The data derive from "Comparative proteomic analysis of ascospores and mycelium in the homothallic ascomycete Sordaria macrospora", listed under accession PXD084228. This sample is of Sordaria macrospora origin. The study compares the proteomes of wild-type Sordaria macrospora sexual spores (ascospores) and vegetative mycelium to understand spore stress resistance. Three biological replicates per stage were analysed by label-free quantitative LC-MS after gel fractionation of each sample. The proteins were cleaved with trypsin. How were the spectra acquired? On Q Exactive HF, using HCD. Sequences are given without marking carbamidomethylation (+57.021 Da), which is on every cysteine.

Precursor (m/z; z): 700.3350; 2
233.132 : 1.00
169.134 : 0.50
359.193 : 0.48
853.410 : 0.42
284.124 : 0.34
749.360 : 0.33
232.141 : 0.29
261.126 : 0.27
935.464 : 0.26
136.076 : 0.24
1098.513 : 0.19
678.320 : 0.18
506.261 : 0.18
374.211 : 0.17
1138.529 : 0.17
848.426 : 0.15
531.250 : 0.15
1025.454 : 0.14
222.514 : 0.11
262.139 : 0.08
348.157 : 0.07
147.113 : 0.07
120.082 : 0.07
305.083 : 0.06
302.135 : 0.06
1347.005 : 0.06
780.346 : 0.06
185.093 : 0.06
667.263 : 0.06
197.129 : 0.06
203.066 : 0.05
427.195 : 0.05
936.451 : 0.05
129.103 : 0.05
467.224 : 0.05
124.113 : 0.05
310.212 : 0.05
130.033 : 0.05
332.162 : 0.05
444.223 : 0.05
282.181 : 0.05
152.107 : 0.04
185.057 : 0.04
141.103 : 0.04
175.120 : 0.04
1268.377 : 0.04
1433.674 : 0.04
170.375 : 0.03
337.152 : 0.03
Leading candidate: DSVYSVAFSPDGR
Probability correct: 0.99
Runners-up: none close
Mods: none
Formula: C61H90N16O22
Theoretical neutral mass: 1398.6416 Da
Cleavages seen: 10 of 12
From protein: Transcriptional repressor Tup1 N-terminal domain-containing protein (SMACR_07111, A0A8S8ZQ94)
Annotation: y1 = 175.12, y2 = 232.14, y4 = 444.22, y5 = 531.25, y6 = 678.32, y7 = 749.36, y8 = 848.43, y9 = 935.46, y10 = 1098.51, b2 = 203.07, b3 = 302.14, y4-NH3 = 427.20, b2-H2O = 185.06, b3-H2O = 284.12, int. FSP = 332.16, imm(F) = 120.08, imm(Y) = 136.08